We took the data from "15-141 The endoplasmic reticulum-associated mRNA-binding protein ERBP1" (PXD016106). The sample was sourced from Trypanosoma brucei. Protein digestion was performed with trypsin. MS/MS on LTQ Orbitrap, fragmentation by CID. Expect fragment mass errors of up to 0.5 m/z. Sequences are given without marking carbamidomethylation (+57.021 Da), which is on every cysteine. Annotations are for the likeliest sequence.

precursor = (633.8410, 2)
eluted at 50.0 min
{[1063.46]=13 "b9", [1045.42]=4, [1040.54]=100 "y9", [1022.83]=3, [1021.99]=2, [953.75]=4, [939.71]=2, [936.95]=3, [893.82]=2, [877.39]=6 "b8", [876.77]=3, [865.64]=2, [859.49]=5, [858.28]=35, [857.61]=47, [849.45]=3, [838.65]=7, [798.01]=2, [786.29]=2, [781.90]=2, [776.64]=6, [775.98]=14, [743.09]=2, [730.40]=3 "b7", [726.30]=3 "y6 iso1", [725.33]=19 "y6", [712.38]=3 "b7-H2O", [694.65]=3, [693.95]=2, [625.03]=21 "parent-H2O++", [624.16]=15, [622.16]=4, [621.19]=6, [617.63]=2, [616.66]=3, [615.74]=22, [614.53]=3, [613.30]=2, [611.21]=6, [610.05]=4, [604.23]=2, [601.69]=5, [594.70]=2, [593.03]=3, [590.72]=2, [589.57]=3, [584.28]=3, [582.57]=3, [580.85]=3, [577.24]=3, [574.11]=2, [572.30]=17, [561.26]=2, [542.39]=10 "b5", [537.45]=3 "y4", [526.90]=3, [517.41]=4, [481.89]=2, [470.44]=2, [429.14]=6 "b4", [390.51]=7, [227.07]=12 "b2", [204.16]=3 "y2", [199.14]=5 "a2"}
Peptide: IISDLSTFWGK
ID confidence: 99%
Runners-up: none found
PTMs: none; Calculated monoisotopic mass: 1265.6656 Da; Error: +1.5 ppm; Intensity explained: 41%; Bond coverage: 6 of 10; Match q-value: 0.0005; Protein match: Uncharacterized protein (Tb09.211.1390, Q38E16); Organism: Trypanosoma brucei; Measured neutral mass: 1265.667 Da; Residues the ladder does not order: S3-D4, S6-T7, G10-K11